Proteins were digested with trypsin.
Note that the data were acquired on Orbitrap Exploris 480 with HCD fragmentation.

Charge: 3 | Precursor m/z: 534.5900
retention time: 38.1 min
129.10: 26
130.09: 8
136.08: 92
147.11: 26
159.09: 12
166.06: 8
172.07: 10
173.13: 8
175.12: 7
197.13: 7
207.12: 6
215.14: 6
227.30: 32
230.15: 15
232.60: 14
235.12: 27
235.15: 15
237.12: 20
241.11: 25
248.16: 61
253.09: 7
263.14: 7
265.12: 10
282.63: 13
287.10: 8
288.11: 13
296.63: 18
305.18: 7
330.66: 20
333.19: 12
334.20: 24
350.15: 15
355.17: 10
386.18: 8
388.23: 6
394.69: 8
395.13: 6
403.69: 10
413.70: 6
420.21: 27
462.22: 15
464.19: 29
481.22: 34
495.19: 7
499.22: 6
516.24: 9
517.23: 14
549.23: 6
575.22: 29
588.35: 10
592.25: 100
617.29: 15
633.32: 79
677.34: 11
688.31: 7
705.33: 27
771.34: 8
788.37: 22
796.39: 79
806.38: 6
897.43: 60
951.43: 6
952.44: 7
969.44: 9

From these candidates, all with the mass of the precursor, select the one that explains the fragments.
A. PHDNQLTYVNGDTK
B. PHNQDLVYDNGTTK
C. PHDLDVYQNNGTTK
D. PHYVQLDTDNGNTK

Which one? A, PHDNQLTYVNGDTK.

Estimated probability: 0.99
Peak annotations: y1 at 147.11 | y2 at 248.16 | y4 at 420.21 | y6 at 633.32 | y7 at 796.39 | y8 at 897.43 | b2 at 235.12 | b3 at 350.15 | b4 at 464.19 | b4++ at 232.60 | b5 at 592.25 | b5++ at 296.63 | b6 at 705.33 | b7 at 806.38 | b7++ at 403.69 | b8 at 969.44 | y1-H2O at 129.10 | y1-NH3 at 130.09 | y2-H2O at 230.15 | y5-H2O at 516.24 | y5-NH3 at 517.23 | b5-NH3 at 575.22 | b5-NH3++ at 288.11 | b6-NH3 at 688.31 | b7-H2O at 788.37 | b7-H2O++ at 394.69 | b8-H2O at 951.43 | a2 at 207.12 | a6 at 677.34 | NG internal at 172.07 | LT-H2O internal at 197.13 | LT internal at 215.14 | YV-CO internal at 235.15 | TY-CO internal at 237.12 | HD internal at 253.09 | YV internal at 263.14 | TY internal at 265.12 | NGD internal at 287.10 | HDNQ internal at 495.19 | imm. Y at 136.08 | b8-H2O isotope at 952.44